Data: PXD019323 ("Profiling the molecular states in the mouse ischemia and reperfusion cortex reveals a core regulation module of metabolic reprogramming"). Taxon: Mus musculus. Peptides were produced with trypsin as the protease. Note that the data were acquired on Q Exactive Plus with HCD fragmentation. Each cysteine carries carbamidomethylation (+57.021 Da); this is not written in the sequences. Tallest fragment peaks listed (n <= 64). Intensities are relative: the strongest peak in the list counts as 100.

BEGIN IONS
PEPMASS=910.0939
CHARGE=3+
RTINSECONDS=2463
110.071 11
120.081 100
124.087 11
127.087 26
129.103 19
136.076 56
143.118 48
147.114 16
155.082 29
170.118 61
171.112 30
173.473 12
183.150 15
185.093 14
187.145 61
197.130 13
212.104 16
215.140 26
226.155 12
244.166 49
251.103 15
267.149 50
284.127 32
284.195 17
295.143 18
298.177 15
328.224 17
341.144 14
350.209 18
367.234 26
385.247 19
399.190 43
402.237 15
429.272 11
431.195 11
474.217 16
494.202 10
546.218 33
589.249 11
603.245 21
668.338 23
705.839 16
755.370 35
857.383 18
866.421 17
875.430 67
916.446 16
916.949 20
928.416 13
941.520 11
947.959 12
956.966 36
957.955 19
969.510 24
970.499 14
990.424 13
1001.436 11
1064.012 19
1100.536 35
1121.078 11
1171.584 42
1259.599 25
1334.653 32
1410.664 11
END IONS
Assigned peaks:
  110.071 Imm-H
  120.081 Imm-F
  129.103 y1-18
  136.076 Imm-Y
  147.114 y1
  212.104 int GPG
  226.155 y2-18
  244.166 y2
  267.149 a2
  284.127 int PGE
  295.143 b2
  298.177 y3-17
  341.144 int GPGE
  399.190 int DPSV
  402.237 y4
  431.195 int PGEF
  546.218 int PGEFD
  668.338 y6
  755.370 y7
  916.446 y16^2
  916.949 y16^2+i
  969.510 y8
  1100.536 y9
  1171.584 y10
  1334.653 y11
Match: FFGPGEFDPSVDVYAMK(hib)SHESAPK
Match probability: 40%
Neutral mass: 2727.260 Da